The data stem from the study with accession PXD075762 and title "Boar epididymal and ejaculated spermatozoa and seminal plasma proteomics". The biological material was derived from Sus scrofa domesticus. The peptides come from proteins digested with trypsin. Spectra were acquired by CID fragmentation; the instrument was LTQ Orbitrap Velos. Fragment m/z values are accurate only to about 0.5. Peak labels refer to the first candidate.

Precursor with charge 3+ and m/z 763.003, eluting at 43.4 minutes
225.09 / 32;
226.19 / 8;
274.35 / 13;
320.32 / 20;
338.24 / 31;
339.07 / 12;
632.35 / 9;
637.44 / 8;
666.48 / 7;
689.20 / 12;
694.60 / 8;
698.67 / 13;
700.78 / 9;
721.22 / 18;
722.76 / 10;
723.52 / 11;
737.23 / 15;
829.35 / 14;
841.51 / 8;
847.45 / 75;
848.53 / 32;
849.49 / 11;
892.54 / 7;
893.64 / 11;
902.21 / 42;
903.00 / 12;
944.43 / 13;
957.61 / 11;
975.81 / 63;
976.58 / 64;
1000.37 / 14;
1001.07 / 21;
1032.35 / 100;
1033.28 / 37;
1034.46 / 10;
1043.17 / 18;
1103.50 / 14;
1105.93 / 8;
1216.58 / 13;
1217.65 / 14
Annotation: y6 = 637.44, y8 = 847.45, y15(2+) = 902.21, y16(2+) = 975.81, y17(2+) = 1032.35, b2 = 225.09, b3 = 338.24, b5 = 632.35, b11(2+) = 721.22, y8-H2O = 829.35, y9-H2O = 944.43, b3-H2O = 320.32, y8 13C = 848.53
Sequence: SHLFFC(cam)TREM(ox)DPIC(cam)GTN(deam)GK
Confidence in the match: more likely than not, 80%
Not ruled out: anything else (less likely, 20%)